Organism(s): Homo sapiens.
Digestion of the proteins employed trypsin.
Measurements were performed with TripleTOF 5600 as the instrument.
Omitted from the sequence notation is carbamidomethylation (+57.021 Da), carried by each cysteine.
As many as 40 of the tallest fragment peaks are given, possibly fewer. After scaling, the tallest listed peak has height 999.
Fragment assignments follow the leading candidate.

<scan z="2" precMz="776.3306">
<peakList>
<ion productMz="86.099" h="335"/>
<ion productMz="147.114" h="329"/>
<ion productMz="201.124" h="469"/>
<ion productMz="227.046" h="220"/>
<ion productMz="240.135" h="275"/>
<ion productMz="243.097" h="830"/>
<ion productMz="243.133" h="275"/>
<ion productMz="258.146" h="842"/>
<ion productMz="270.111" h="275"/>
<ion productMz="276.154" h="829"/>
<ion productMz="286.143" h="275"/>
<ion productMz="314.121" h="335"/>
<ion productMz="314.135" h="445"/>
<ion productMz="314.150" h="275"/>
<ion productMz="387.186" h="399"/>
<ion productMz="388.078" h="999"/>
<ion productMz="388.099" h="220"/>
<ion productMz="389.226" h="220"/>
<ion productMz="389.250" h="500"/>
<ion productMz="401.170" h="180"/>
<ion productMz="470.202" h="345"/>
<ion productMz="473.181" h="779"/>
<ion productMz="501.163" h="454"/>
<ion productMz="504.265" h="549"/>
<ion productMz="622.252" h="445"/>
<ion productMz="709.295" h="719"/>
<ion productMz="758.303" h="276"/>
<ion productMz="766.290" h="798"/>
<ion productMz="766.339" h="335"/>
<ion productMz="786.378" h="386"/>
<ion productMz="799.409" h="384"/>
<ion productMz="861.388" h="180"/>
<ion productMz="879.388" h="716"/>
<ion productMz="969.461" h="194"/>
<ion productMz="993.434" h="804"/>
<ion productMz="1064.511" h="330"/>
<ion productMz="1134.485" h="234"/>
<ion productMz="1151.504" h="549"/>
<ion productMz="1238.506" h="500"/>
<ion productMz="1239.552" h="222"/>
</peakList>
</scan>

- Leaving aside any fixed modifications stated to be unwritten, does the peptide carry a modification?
  Yes, it carries acetylation on the N-terminus.

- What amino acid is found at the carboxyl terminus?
  The residue is lysine (K).

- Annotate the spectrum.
  y1+ 147.114
y2+ 276.154
y5+ 622.252
y6+ 709.295
y7+ 766.290
y8+ 879.388
y9+ 993.434
y11+ 1151.504
b2+ 243.097
b3+ 314.135
b4+ 401.170
b8+ 786.378
y2-H2O+ 258.146
y3-H2O+ 387.186
y8-H2O+ 861.388
y11-NH3+ 1134.485
a3+ 286.143
imm(L/I) 86.099

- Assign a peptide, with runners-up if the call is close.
  [Acetyl]-AEASSANLGSGCEEK
Confidence: 99%

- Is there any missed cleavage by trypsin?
  None present.

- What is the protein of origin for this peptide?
  Polyamine-modulated factor 1 (PMF1, Q6P1K2), residues 2 to 16.

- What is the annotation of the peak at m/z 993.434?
  m/z 993.434 is y9+: the last 9 residues (NLGSGCEEK), charge 1+.